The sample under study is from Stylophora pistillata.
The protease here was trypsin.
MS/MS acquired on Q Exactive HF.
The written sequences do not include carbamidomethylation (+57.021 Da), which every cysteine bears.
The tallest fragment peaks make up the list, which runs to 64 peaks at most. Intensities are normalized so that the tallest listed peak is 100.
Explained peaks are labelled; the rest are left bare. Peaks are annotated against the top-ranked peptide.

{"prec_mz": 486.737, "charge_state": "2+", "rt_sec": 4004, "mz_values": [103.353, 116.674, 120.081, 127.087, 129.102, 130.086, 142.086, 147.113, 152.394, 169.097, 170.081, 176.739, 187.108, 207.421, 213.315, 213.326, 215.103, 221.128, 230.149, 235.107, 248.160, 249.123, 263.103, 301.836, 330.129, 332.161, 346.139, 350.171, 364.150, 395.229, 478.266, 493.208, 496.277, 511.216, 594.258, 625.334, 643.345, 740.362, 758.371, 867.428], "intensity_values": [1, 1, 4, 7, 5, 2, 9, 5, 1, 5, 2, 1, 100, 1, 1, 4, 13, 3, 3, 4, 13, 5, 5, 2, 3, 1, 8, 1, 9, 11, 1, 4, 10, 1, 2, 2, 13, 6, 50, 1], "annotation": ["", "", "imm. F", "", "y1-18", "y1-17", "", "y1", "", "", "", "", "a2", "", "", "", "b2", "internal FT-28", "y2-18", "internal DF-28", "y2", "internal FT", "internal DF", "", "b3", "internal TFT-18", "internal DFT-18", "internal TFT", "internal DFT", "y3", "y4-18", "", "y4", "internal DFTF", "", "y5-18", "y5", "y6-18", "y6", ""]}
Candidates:
1. DVDFTFTK, 99%
Share of listed intensity explained: 87%; Bond coverage: 6 of 7; Observed mass: 971.459 Da; Residues the ladder does not order: D1-V2